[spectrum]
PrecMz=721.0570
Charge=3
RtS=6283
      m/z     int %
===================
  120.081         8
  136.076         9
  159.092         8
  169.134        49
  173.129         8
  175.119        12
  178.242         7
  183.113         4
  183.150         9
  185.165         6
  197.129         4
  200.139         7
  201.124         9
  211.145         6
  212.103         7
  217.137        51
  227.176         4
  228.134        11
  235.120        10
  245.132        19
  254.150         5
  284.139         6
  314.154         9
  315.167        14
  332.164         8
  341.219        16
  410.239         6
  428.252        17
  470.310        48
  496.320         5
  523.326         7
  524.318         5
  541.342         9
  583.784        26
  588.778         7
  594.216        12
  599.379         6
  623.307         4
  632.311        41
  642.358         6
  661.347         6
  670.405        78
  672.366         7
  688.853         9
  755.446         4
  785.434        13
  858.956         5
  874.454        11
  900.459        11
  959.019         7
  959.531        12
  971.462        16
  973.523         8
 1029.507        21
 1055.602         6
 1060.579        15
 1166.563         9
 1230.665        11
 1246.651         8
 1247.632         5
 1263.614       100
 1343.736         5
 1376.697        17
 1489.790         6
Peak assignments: 175.119: y1 +R, 670.405: y5, 785.434: y6 +D, 900.459: y7 +D, 1029.507: y8 +E, 1166.563: y9 +H, 583.784: y9(2+), 1263.614: y10 +P, 632.311: y10(2+), 1376.697: y11 +L, 1489.790: y12 +L, 858.956: y14(2+) +NL, 959.019: y16(2+) +SL, 245.132: b2 +IM, 332.164: b3 +S, 623.307: y10-H2O(2+), 314.154: b3-H2O, 217.137: a2, 169.134: int PV-CO, 173.129: int SL-CO, 183.113: int SL-H2O, 183.150: int LP-CO, 197.129: int PV, 200.139: int LN-CO, 201.124: int SL, 211.145: int LP, 227.176: int LL, 228.134: int LN, 235.120: int PH, 315.167: int SLN, 341.219: int LNL, 428.252: int SLNL, 594.216: int PHEDD, 159.092: W immonium
Suggested sequence: IMSLNLLLPHEDDPVIWR
Estimated probability: 99%
Lower-ranked matches: none
Mods: none
Formula: C99H157N25O27S
Precursor error: +4.2 ppm
Explained intensity: 70%
Bonds covered: 12 of 17
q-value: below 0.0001
Measured neutral mass: 2160.149 Da

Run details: Material from Moorella thermoacetica ATCC 39073 was analysed. The sample: strain: ATCC 39073. Enzyme: trypsin. Instrument: Orbitrap Fusion Lumos, HCD.